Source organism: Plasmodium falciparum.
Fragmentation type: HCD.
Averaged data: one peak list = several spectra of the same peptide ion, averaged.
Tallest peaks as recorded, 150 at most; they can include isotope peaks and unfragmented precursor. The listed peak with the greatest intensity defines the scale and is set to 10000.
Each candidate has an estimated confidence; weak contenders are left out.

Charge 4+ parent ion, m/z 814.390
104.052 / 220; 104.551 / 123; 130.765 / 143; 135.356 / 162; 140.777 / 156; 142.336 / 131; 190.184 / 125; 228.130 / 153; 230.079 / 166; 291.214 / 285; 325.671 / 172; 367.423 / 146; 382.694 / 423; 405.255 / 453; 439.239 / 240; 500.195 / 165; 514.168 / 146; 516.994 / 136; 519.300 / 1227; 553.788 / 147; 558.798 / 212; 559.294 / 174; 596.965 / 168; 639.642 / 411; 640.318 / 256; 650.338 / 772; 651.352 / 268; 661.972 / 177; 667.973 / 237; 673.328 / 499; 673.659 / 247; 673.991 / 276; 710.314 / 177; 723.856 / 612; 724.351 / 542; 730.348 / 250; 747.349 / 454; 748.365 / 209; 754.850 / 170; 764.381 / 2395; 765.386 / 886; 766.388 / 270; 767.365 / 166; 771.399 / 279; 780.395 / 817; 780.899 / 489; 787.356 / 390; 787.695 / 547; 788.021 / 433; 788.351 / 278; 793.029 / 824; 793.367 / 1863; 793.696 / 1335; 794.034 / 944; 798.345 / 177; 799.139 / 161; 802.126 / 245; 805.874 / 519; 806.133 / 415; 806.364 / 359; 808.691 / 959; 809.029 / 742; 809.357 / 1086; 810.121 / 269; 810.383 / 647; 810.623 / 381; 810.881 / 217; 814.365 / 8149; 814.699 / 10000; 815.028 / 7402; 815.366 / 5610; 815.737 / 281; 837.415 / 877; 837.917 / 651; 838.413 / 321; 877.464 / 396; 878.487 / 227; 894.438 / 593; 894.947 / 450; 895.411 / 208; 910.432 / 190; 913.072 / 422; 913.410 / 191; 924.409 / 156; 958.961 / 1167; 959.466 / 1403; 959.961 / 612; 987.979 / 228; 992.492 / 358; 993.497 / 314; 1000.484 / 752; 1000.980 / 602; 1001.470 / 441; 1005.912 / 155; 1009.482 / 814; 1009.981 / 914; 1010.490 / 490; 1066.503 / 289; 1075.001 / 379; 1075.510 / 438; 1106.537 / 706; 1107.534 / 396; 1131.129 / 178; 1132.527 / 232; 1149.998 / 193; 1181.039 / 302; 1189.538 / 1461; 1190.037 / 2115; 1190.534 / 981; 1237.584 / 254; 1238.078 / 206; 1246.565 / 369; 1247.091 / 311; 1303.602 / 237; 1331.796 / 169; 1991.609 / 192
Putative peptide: [+144.1021]-ELNNDNK[+144.1021]DNTLNNETMNDINMNNK[+144.1021]
ID confidence: 99%
Could also be: none found
Modifications: an iTRAQ 4-plex tag on the N-terminus, an iTRAQ 4-plex tag on K7 and an iTRAQ 4-plex tag on K24; Theoretical neutral mass: 3253.5305 Da; Bond coverage: 17 of 23; From protein: MATH and LRR domain-containing protein PFE0570w (PFE0570w, Q8I3Z1); Location: 452-475; Organism: Plasmodium falciparum; Residues the ladder does not order: E1-D5, N6-K7, D8-N9
Annotation: 104.05 M immonium; 228.13 int(LN); 230.08 int(ND); 291.21 y1; 325.67 y4++; 382.69 y5++; 405.26 y2; 439.24 y6++; 519.30 y3; 558.80 b7++; 559.29 b7++ 13C; 650.34 y4; 651.35 y4 13C; 673.33 b9++; 723.86 b10++; 724.35 b10++ 13C; 730.35 b5; 747.35 y5-NH3; 748.37 y5-NH3 13C; 764.38 y5; 765.39 y5 13C; 766.39 y5 13C2; 771.40 b11-H2O++; 780.40 b11++; 780.90 b11++ 13C; 810.12 precursor-NH3++++; 810.38 precursor-NH3++++ 13C; 810.62 precursor-NH3++++ 13C2; 810.88 precursor-NH3++++ 13C3; 837.42 b12++; 837.92 b12++ 13C; 838.41 b12++ 13C2; 877.46 y6; 894.44 b13++; 894.95 b13++ 13C; 958.96 b14++; 959.47 b14++ 13C; 959.96 b14++ 13C2; 992.49 y7; 993.50 y7 13C; 1000.48 b15-H2O++; 1000.98 b15-H2O++ 13C; 1001.47 b15-H2O++ 13C2; 1009.48 b15++; 1009.98 b15++ 13C; 1010.49 b15++ 13C2; 1075.00 b16++; 1075.51 b16++ 13C; 1106.54 y8; 1107.53 y8 13C; 1189.54 b18++; 1190.04 b18++ 13C; 1190.53 b18++ 13C2; 1237.58 y9